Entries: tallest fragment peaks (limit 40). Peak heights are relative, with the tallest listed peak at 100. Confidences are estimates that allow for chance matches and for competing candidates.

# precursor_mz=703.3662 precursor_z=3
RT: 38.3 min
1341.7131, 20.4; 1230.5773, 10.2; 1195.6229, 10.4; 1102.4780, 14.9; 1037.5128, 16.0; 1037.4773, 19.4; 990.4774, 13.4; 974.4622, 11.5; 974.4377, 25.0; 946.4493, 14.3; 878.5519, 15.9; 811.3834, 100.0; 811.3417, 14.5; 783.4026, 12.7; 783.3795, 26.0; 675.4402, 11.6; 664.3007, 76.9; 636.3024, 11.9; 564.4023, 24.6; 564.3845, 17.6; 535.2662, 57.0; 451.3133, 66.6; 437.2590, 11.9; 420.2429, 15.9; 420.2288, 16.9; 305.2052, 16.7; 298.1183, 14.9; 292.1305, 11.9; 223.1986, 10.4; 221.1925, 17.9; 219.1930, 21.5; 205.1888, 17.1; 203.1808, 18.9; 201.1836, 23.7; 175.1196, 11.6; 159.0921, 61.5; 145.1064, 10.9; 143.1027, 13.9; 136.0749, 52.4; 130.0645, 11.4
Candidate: [iTRAQ8plex]-DDEFYQQWQLK[iTRAQ8plex]
Estimated confidence: near certain
Theoretical neutral mass: 2107.0836 Da
Mass error: -3.2 ppm
Explained intensity: 63%
Source protein: Alpha-ketoglutarate-dependent dioxygenase FTO (FTO, A0ABI7W0K1)
Protein's organism: Felis catus
Explained peaks: 451.3133 = y1, 564.4023 = y2, 878.5519 = y4, 420.2429 = b1, 535.2662 = b2, 664.3007 = b3, 811.3834 = b4, 974.4377 = b5, 1102.4780 = b6, 1230.5773 = b7, 675.4402 = y3-17, 636.3024 = a3, 783.3795 = a4, 946.4493 = a5, 292.1305 = int. YQ, 136.0749 = imm Y, 159.0921 = imm W

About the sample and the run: Sample source (organism): Felis catus. Experimental condition: time: 7 days post-infection. The protease used was trypsin. Which instrument? TripleTOF 5600.